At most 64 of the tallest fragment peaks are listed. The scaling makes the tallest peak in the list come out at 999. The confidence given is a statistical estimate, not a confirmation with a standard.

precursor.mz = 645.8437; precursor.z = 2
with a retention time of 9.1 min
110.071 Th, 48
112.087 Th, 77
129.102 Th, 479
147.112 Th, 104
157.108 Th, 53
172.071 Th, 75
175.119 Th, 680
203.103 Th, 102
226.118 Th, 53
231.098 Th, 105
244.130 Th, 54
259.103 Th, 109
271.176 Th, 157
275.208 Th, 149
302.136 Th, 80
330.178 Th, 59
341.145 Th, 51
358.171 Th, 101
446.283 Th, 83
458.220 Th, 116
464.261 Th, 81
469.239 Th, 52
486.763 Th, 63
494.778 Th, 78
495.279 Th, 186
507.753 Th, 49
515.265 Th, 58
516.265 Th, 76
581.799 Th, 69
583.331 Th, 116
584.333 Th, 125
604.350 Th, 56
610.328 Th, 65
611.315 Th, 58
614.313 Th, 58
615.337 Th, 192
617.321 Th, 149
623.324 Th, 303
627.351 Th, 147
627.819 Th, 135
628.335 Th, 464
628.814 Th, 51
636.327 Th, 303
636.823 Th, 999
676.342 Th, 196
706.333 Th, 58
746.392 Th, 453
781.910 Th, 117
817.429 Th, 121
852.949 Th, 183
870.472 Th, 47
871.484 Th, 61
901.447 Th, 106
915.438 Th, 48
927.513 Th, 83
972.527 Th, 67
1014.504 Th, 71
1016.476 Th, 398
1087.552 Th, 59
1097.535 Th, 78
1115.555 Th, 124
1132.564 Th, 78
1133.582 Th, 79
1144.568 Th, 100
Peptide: SVDRFAPQDKK
Posterior probability: 0.99
Modified residues: none | Molecular formula: C56H91N17O18 | Calculated monoisotopic mass: 1289.6728 Da | Intensity explained: 25% | Bond coverage: 5 of 10 | Source protein: Lipid A biosynthesis acyltransferase (Amuc_1541, B2ULH5) | Location: 281-291 | Neutral mass: 1289.673 Da | Residues the ladder does not order: S1-D3, R4-A6, P7-Q8
Fragment ions: Imm-R-NH3 = 112.087, y1-H2O = 129.102, y1 = 147.112, y2 = 275.208, b3 = 302.136, y8-NH3++ = 486.763, y8++ = 495.279, y5 = 615.337, b6 = 676.342, b8 = 901.447, y8-NH3 = 972.527, b9 = 1016.476, y9-NH3 = 1087.552, b10 = 1144.568

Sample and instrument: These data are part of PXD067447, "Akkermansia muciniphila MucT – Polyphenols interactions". This sample is of Akkermansia muciniphila ATCC BAA-835 origin. Sample conditions: strain: MucT (ATCC BAA-835); material: cells; medium: basal medium; treatment: vehicle control; time: 21 h. Proteins were subjected to digestion with trypsin. Instrument: Orbitrap Exploris 480, HCD.